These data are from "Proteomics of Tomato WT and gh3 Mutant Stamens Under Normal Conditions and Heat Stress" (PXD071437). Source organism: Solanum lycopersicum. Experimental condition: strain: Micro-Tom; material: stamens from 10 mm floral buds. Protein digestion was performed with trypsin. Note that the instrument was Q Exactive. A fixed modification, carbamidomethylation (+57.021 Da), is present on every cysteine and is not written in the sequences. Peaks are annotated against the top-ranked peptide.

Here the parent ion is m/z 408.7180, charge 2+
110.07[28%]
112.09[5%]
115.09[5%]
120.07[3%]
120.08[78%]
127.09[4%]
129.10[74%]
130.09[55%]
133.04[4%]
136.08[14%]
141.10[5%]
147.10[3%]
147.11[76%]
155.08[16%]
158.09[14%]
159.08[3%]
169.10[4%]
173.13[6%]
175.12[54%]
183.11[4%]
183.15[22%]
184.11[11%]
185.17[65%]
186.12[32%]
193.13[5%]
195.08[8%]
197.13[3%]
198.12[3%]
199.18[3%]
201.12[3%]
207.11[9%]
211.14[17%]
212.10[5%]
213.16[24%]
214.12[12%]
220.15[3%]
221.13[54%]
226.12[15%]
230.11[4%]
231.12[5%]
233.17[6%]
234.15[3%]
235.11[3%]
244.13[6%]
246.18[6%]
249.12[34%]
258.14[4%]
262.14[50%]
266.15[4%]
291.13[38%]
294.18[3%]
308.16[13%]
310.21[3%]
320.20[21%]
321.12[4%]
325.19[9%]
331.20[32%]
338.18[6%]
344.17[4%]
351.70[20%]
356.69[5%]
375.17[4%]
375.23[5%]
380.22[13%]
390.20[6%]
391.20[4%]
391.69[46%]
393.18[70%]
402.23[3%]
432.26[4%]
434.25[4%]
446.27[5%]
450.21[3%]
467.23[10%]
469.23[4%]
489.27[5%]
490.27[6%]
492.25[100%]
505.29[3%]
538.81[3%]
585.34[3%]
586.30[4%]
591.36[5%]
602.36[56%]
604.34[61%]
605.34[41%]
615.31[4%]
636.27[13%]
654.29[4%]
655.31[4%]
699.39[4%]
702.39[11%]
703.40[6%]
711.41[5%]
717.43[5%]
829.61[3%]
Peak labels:
- 129.10: y1-H2O
- 130.09: y1-NH3
- 147.11: y1
- 184.11: a2
- 195.08: b2-NH3
- 212.10: b2
- 244.13: y2-H2O
- 262.14: y2
- 308.16: b3-NH3
- 310.21: internal-PLV
- 325.19: b3
- 351.70: y6^2
- 375.17: y3-H2O
- 393.18: y3
- 492.25: y4
- 605.34: y5
- 702.39: y6
Sequence: NPLVMDK [almost certain]
Mods: none | Molecular formula: C35H61N9O11S | Monoisotopic mass: 815.4211 Da | Matched intensity: 36% | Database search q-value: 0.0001 | Protein: STI1 domain-containing protein (LOC101245387, A0A3Q7HV43) | Residues: 560-566 | Species: Solanum lycopersicum | Observed mass: 815.421 Da